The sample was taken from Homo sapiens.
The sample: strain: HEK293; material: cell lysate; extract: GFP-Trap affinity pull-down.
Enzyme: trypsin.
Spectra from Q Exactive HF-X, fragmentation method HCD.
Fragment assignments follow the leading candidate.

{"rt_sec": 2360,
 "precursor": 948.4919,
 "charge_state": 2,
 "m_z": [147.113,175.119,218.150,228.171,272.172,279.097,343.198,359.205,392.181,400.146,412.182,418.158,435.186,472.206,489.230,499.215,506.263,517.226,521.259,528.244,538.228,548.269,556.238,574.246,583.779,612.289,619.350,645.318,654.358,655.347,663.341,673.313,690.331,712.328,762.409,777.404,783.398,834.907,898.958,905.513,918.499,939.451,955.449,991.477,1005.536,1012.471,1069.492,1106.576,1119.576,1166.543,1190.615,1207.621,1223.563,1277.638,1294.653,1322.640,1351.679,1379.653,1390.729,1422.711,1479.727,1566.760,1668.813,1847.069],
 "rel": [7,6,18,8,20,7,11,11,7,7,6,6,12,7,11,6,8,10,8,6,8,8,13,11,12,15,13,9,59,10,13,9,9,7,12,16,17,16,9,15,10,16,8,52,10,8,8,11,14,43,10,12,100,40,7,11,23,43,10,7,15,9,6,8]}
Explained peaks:
ion	m/z
y1 +K	147.113
y2 +A	218.150
y5 +SSE	521.259
y9	991.477
y10 +K	1119.576
y11 +A	1190.615
y12 +S	1277.638
y13 +I	1390.729
y15 +DY	1668.813
y15++	834.907
y16++ +K	898.958
b2 +VK	228.171
b3 +D	343.198
b4 +Y	506.263
b5 +I	619.350
b7 +SA	777.404
b8 +K	905.513
b4-NH3	489.230
internal DYI	392.181
Ranking:
1. VKDYISAKPLEMSSEAK (99%)
Formula: C83H138N20O28S
Calculated mass: 1894.9710 Da
Matched intensity: 29%
Bonds covered: 11 of 16
Organism: Homo sapiens
Precursor neutral mass: 1894.969 Da
Probable second peptide in the scan: SSEGGVGVGPGGGDEPPTSPR [z=2] - y1 175.119, y2 272.172, y3 359.205, b5 418.158, b6 517.226, b7 574.246, y6 654.358, b8 673.313, y7 783.398, y9 955.449, y10 1012.471, y11 1069.492, y12 1166.543, y13 1223.563, y14 1322.640, y15 1379.653